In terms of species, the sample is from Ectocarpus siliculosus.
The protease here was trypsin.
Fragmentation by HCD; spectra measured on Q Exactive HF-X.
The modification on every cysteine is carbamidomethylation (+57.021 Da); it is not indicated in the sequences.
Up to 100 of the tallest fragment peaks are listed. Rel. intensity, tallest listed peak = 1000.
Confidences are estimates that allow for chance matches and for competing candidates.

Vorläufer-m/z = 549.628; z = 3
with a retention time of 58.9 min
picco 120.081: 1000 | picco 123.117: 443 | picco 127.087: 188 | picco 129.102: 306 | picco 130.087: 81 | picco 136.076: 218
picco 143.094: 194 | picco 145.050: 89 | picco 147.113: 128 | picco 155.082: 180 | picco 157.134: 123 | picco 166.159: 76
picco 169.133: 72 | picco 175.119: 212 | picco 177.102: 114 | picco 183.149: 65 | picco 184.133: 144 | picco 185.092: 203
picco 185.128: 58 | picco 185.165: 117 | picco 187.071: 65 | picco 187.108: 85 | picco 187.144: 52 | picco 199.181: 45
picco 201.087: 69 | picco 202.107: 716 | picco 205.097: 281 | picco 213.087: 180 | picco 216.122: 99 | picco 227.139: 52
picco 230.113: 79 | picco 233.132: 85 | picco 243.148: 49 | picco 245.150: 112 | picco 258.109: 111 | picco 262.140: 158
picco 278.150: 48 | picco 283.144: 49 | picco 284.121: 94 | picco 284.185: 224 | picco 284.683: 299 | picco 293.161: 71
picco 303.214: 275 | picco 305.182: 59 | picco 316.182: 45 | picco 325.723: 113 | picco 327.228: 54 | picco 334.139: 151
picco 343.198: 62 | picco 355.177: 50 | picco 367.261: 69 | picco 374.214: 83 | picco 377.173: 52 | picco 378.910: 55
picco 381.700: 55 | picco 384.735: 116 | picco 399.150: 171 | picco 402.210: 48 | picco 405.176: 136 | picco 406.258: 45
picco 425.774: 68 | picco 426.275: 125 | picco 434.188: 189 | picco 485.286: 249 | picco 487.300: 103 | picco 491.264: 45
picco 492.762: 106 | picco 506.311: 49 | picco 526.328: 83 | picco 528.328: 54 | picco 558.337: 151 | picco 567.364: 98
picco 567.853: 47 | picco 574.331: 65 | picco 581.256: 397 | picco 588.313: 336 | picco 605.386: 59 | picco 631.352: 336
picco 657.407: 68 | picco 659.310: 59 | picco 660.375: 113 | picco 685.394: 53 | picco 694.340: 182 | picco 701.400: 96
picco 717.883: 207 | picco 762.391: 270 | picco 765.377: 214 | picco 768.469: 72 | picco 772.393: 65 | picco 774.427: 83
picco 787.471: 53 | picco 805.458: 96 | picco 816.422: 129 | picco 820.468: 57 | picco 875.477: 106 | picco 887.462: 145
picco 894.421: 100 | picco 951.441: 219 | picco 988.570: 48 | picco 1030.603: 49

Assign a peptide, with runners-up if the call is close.
GPFQTQLLMGGVDKR
P(correct): 99%
Competing matches: -

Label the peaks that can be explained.
- 175.119: y1
- 303.214: y2
- 574.331: y5
- 631.352: y6
- 316.182: y6 2+
- 762.391: y7
- 381.700: y7 2+
- 875.477: y8
- 988.570: y9
- 155.082: b2
- 659.310: b6
- 772.393: b7
- 127.087: a2
- 343.198: int. TQL
- 120.081: imm(F)
Likely also present: M(ox)LLNKPIYVALAQR [z=3] - b3 374.214, y4 487.300, y5 558.337, y6 657.407, y7 820.468, y9 1030.603